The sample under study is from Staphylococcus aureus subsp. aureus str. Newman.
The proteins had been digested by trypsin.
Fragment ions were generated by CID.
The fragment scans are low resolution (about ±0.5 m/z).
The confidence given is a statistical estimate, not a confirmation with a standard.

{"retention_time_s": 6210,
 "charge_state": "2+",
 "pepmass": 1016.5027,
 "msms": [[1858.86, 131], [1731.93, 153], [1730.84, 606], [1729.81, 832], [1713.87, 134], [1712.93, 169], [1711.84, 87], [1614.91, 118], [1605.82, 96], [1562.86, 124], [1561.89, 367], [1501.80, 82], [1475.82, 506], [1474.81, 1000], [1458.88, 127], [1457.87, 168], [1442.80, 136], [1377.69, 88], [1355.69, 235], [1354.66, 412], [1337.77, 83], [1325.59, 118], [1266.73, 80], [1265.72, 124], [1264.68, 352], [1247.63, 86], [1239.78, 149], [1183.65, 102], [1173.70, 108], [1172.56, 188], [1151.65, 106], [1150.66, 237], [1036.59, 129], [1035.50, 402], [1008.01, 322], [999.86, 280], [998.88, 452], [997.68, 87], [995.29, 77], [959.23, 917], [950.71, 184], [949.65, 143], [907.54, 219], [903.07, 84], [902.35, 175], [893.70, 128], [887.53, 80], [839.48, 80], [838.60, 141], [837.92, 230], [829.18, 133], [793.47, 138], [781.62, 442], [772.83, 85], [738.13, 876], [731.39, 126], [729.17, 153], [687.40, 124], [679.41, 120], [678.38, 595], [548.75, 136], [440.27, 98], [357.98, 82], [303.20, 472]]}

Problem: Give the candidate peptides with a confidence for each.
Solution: DLELSPINDKNDFLDQR, almost certain, 99%

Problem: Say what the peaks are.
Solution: 303.20 -> y2 | 357.98 -> b3 | 678.38 -> y5 | 679.41 -> y5+i | 738.13 -> y12²⁺ | 781.62 -> y13²⁺ | 793.47 -> y6 | 829.18 -> y14-H2O²⁺ | 837.92 -> y14²⁺ | 893.70 -> y15-H2O²⁺ | 907.54 -> y7 | 959.23 -> y16²⁺ | 997.68 -> b9 | 1035.50 -> y8 | 1036.59 -> y8+i | 1150.66 -> y9 | 1151.65 -> y9+i | 1239.78 -> b11 | 1247.63 -> y10-NH3 | 1264.68 -> y10 | 1265.72 -> y10+i | 1337.77 -> b12-NH3 | 1354.66 -> b12 | 1355.69 -> b12+i | 1377.69 -> y11 | 1474.81 -> y12 | 1475.82 -> y12+i | 1501.80 -> b13 | 1561.89 -> y13 | 1562.86 -> y13+i | 1614.91 -> b14 | 1711.84 -> b15-H2O | 1712.93 -> b15-NH3 | 1713.87 -> b15-NH3+i | 1729.81 -> b15 | 1730.84 -> b15+i

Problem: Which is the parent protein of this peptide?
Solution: Uncharacterized protein (NWMN_0925, A0A0H3K807), residues 310 to 326.

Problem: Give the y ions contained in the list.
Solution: y2, y5, y6, y7, y8, y9, y10, y11, y12, y13, y14 and y16.

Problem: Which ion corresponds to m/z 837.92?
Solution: The signal at m/z 837.92 is annotated y14²⁺: the last 14 residues (LSPINDKNDFLDQR), charge 2+.